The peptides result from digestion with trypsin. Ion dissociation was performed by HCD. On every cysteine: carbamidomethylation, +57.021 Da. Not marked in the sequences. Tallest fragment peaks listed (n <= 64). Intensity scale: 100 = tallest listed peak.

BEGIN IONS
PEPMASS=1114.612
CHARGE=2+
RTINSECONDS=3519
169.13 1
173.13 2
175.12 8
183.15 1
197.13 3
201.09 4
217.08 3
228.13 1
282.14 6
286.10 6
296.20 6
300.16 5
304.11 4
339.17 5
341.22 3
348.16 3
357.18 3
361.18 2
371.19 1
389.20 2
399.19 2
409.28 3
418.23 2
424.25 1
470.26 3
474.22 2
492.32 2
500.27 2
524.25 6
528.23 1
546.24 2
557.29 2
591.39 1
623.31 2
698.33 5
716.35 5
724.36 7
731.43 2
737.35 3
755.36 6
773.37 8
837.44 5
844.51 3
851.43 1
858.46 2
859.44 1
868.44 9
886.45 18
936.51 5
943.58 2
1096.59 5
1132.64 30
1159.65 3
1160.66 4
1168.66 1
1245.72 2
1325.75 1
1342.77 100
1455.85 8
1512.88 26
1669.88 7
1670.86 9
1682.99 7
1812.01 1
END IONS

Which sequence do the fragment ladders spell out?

Precursor neutral mass is 2227.209 Da (m/z 1114.612, charge state 2+).

Stepping through the y ions from the C-terminus, beginning from water plus a proton (19.018):
y1 175.12: +156.10 = R
y? 361.18: +186.06 = tentatively W, or A + D, or E + G, order unknown
y? 524.25: +163.07 = Y
y? 623.31: +99.06 = V
y? 724.36: +101.05 = T
y? 837.44: +113.08 = L/I
y? 936.51: +99.07 = V
y? 1132.64: +196.13 = tentatively P + V, order unknown
y? 1245.72: +113.08 = L/I
y? 1342.77: +97.05 = P
y? 1455.85: +113.08 = L/I
y? 1512.88: +57.03 = G
y? 1682.99: +170.11 = tentatively A + V, or G + L/I, order unknown
Going from the last y ion to the whole peptide (MH+): 545.23 = a stretch of undetermined residues

Here is the b series, read from the N-terminus and starting from a proton (1.007):
b2 217.08: +216.07 = tentatively D + T, or E + S, order unknown
b3 304.11: +87.03 = S
b5 546.24: +242.13 = tentatively E + L/I, or K + N, order unknown
b? 716.35: +170.11 = tentatively A + V, or G + L/I, order unknown
b? 773.37: +57.02 = G
b? 886.45: +113.08 = L/I
b? 1096.59: +210.14 = tentatively L/I + P, order unknown

Reading, N- to C-terminus: (216.07 Da)S(242.13 Da)(170.11 Da)GLPL(196.13 Da)VLTVY(186.06 Da)R (unresolved stretches are given as masses). Leu and Ile weigh the same, so both are written L.

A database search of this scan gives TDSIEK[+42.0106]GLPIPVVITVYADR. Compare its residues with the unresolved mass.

The gap of 216.07 is TD, calculated 216.075.
The gap of 242.13 is IE, calculated 242.127.
The gap of 170.11 is K[+42.0106], calculated 170.106.
The gap of 196.13 is PV, calculated 196.121.
The gap of 186.06 is AD, calculated 186.064.
Total: 2227.210 Da calculated, 2227.209 Da from the precursor.

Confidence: fairly confident
Ion assignments: 169.13 [int PV-CO] | 175.12 [y1] | 197.13 [int PV] | 217.08 [b2] | 228.13 [int K[+42.0106]G] | 282.14 [int EK[+42.0106]-H2O] | 286.10 [b3-H2O] | 296.20 [int PVV] | 300.16 [int EK[+42.0106]] | 304.11 [b3] | 339.17 [int EK[+42.0106]G-H2O] | 341.22 [int K[+42.0106]GL] | 357.18 [int EK[+42.0106]G] | 361.18 [y3] | 399.19 [b4-H2O] | 409.28 [int IPVV] | 470.26 [int IEK[+42.0106]G] | 500.27 [int SIEK[+42.0106]] | 524.25 [y4] | 528.23 [b5-H2O] | 546.24 [b5] | 623.31 [y5] | 698.33 [b6-H2O] | 716.35 [b6] | 724.36 [y6] | 755.36 [b7-H2O] | 773.37 [b7] | 837.44 [y7] | 858.46 [a8] | 868.44 [b8-H2O] | 886.45 [b8] | 936.51 [y8] | 1096.59 [b10] | 1132.64 [y10] | 1245.72 [y11] | 1325.75 [y12-NH3] | 1342.77 [y12] | 1455.85 [y13] | 1512.88 [y14] | 1682.99 [y15] | 1812.01 [y16]